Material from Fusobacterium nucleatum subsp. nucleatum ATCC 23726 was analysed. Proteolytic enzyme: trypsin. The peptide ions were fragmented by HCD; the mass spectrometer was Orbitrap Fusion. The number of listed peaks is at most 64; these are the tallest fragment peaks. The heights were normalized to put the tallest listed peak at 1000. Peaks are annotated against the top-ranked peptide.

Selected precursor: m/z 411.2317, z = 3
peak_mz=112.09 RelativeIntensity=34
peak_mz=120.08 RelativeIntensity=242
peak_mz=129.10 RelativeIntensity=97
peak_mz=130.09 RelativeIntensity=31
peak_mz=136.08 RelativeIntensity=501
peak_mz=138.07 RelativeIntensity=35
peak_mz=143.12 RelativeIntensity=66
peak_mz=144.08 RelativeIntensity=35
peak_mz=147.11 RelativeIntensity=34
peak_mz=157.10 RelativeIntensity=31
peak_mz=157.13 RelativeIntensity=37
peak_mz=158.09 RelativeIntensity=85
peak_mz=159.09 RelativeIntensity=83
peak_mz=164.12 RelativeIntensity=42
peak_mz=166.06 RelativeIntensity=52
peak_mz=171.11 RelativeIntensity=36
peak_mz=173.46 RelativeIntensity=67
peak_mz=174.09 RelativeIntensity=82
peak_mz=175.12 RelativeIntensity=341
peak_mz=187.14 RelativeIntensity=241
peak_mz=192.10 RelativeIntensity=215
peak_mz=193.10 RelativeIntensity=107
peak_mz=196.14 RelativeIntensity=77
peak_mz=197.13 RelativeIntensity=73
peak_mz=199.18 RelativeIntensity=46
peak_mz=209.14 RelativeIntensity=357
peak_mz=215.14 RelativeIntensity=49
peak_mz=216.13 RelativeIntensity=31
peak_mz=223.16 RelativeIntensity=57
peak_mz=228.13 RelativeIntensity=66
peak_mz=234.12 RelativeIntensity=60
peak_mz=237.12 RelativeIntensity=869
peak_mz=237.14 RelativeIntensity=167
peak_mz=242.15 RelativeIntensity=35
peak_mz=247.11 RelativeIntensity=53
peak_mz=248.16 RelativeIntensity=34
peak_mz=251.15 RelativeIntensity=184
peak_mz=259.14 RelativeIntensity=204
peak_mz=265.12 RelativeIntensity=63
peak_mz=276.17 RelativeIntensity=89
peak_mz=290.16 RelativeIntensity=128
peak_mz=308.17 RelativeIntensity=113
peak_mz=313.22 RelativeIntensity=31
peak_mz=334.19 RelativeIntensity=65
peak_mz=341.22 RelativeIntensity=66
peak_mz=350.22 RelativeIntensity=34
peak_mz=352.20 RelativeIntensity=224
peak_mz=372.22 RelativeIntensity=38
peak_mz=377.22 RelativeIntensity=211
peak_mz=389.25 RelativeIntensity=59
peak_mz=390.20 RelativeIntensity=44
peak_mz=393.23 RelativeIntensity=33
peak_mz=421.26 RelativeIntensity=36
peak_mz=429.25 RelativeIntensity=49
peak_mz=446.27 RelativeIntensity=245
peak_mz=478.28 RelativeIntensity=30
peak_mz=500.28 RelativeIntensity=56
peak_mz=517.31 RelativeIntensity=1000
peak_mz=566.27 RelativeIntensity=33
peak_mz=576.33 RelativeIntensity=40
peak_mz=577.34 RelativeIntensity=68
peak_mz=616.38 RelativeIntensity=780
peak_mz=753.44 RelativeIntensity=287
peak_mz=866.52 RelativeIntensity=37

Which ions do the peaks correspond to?
175.12 y1, 276.17 y2, 389.25 y3, 446.27 y4, 517.31 y5, 616.38 y6, 753.44 y7, 377.22 y7 2+, 866.52 y8, 265.12 b2, 158.09 y1-NH3, 259.14 y2-NH3, 372.22 y3-NH3, 429.25 y4-NH3, 500.28 y5-NH3, 247.11 b2-H2O, 237.12 a2, 143.12 int VA-CO, 171.11 int VA, 187.14 int TL-CO, 197.13 int TL-H2O, 209.14 int HV-CO, 215.14 int TL, 223.16 int LH-CO, 228.13 int VAG, 237.14 int HV, 242.15 int AGL, 251.15 int LH, 308.17 int HVA, 334.19 int TLH-H2O, 341.22 int VAGL, 350.22 int LHV, 352.20 int TLH, 421.26 int LHVA, 112.09 immonium R-NH3, 136.08 immonium Y

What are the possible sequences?
TYTLHVAGLTR, almost certain

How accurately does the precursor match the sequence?
Theoretical m/z 411.2313; mass error +1.0 ppm.

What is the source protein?
Phosphoribosyl transferase domain protein (HMPREF0397_0144, D5RAA9), residues 3 to 13.

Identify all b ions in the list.
b2.

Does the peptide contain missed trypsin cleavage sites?
No site was missed.